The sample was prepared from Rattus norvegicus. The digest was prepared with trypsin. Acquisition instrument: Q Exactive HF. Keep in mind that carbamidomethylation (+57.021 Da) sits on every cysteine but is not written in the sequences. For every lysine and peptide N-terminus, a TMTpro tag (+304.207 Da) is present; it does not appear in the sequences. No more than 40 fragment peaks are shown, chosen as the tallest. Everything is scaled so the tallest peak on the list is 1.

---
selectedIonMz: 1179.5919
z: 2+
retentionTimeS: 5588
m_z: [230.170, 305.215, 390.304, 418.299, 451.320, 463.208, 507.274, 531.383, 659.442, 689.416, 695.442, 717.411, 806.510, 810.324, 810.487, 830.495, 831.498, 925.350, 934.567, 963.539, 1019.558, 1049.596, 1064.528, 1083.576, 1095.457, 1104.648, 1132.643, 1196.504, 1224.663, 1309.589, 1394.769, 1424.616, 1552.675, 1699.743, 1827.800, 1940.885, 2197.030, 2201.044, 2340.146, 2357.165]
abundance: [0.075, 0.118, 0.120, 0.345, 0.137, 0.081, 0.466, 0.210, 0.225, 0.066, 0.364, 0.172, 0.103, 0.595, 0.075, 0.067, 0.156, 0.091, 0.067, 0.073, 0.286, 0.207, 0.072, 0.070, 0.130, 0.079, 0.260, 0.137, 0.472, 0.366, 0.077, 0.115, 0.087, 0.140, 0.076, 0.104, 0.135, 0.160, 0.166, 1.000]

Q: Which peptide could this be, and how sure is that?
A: LLQFQDLTGIDSMEQCR (99%)

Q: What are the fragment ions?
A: y6 (810.324), y11 (1309.589), b1 (418.299), b3 (659.442), b2 (531.383), b6 (1049.596), y14 (1699.743), y10 (1196.504), y9 (1095.457), a1 (390.304), whole tag (305.215), y12 (1424.616), y16 (1940.885), b4 (806.510), y7 (925.350), y13 (1552.675), y3 (463.208), y15 (1827.800), b5 (934.567)

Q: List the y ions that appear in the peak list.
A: y3, y6, y7, y9, y10, y11, y12, y13, y14, y15 and y16.